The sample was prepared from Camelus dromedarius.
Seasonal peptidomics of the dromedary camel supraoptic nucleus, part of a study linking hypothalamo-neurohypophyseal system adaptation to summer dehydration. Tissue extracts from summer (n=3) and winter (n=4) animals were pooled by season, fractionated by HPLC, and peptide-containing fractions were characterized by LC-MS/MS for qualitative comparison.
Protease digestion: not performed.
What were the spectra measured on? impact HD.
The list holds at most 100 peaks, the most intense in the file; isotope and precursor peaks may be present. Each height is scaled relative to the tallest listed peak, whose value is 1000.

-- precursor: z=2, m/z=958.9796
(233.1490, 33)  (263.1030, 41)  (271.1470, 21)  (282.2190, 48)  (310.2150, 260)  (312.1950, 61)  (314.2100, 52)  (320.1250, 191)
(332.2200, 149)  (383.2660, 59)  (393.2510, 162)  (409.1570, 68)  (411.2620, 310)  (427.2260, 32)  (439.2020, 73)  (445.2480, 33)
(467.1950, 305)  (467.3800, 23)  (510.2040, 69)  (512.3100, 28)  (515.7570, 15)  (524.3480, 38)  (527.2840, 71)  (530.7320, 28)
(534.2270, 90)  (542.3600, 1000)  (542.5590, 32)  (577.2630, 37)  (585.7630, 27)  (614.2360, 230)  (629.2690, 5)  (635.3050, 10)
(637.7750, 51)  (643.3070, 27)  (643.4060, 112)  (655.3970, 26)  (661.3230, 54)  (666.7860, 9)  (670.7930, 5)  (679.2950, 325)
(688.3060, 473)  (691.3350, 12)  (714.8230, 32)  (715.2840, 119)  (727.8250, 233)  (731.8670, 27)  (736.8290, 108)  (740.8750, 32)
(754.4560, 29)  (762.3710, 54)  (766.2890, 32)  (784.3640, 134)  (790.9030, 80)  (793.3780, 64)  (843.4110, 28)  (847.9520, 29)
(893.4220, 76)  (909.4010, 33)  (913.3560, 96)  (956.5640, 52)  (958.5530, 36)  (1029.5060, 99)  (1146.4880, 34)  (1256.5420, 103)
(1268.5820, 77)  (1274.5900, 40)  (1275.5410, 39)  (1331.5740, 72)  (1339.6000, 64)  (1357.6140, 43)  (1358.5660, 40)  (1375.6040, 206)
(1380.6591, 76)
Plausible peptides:
1) (ac)-YGGFM(ox)TSEKSQTPLVTL (prob. 99%)
Modified residues: acetylation on the N-terminus and oxidation on M5; Formula: C85H133N19O29S; Calculated monoisotopic mass: 1915.9237 Da; Bonds covered: 12 of 16
Identified fragments: 233.1490 = y2, 263.1030 = b2, 310.2150 = internal PLV, 312.1950 = internal TPL, 314.2100 = y3-H2O, 320.1250 = b3, 332.2200 = y3, 409.1570 = internal GGFM(ox), 411.2620 = internal TPLV, 439.2020 = a4, 445.2480 = internal KSQT, 467.1950 = b4, 524.3480 = y5-H2O, 542.3600 = y5, 614.2360 = b5, 629.2690 = b11-NH3++, 637.7750 = b11++, 643.4060 = y6, 679.2950 = b12-H2O++, 688.3060 = b12++, 715.2840 = b6, 727.8250 = b13-H2O++, 736.8290 = b13++, 754.4560 = y7-NH3, 784.3640 = b14-H2O++, 790.9030 = y14-NH3++, 793.3780 = b14++, 893.4220 = b16++, 913.3560 = b8-H2O, 1146.4880 = b10, 1256.5420 = b11-H2O, 1357.6140 = b12-H2O, 1358.5660 = b12-NH3, 1375.6040 = b12